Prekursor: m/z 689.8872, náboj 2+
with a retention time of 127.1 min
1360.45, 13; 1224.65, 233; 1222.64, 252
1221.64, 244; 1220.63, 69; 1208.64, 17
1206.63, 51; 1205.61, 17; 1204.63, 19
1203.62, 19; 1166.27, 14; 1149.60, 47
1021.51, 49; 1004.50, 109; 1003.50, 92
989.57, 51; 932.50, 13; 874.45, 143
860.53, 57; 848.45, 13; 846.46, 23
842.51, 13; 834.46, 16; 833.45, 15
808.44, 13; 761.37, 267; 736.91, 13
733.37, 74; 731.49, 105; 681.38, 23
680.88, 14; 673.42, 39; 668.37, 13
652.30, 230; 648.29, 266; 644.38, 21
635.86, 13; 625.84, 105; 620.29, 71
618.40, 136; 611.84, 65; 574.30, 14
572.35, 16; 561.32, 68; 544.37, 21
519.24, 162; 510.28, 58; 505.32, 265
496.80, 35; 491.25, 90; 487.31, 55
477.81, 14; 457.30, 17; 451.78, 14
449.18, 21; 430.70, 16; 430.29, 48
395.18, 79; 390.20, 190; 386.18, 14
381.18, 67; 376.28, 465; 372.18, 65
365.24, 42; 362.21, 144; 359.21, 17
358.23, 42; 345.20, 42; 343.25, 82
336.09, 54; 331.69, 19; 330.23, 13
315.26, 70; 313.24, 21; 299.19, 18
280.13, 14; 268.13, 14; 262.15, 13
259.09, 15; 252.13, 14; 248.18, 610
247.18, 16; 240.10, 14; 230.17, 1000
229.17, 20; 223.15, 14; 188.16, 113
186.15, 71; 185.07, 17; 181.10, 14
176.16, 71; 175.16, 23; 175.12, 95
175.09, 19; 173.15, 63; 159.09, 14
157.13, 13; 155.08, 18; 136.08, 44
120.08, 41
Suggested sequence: (+229.16)-C(+57.02)EELLEK(+229.16), favoured or (+229.16)-C(+57.02)EELIEK(+229.16), outside chance
The sequence fits with Ile and with Leu.
Precursor neutral mass: 1377.760 Da
Ions assigned, assuming the first: tag ion = 230.17, y1 = 376.28, b4 = 761.37, b3 = 648.29, y2 = 505.32, b1 = 390.20, b2 = 519.24, a1 = 362.21, b5 = 874.45, y3 = 618.40, b6 isotope = 1004.50, y4 = 731.49, b6 = 1003.50, a2 = 491.25, a4 = 733.37, a3 = 620.29, internal EEL = 372.18, y5 = 860.53, y2-H2O = 487.31, y6 = 989.57, p-NH3++ = 681.38, a5 = 846.46, p-H2O++ = 680.88, y5-H2O = 842.51

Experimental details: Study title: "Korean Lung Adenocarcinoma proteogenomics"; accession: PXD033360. The origin of the sample is Homo sapiens. The sample: material: lung tissue; clinical group: never-smoker lung adenocarcinoma without EGFR or ALK alteration; extract: tryptic peptides, high-pH reversed-phase fraction, global proteome; fraction: 1. For digestion, trypsin was used. Spectra from Q Exactive, fragmentation method HCD.